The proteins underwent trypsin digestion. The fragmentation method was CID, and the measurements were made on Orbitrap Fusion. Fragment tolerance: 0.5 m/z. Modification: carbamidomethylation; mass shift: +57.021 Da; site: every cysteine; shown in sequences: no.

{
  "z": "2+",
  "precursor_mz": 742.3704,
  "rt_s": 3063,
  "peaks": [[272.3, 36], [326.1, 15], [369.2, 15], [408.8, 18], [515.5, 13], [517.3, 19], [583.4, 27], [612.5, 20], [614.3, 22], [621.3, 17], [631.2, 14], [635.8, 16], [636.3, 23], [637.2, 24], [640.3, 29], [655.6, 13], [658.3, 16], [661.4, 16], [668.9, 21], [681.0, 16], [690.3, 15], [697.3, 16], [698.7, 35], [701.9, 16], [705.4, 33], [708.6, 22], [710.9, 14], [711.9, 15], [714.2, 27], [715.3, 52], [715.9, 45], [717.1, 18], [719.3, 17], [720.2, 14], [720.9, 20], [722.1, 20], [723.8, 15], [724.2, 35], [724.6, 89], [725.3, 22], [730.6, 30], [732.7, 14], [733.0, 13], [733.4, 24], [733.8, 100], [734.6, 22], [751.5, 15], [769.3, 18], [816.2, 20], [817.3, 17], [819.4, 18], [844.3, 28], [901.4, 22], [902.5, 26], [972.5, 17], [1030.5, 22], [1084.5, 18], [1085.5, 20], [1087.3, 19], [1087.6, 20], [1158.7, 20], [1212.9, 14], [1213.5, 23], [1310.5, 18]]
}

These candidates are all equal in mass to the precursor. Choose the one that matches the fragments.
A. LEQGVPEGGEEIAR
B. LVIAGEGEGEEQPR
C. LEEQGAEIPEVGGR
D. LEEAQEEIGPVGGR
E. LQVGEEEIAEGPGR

Option B. Per candidate, the matched b and y ions number 1 for A, 16 for B, 3 for C, 2 for D and 1 for E.

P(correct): 99%
Interpreted peaks: {"272.3": "y2", "326.1": "b3", "369.2": "a4", "583.4": "b6", "636.3": "y12^2", "640.3": "b7", "658.3": "y5", "697.3": "y6-18", "715.3": "y6", "733.8": "parent-18^2", "769.3": "b8", "844.3": "y7", "901.4": "y8", "1030.5": "y9", "1084.5": "b11", "1087.3": "y10"}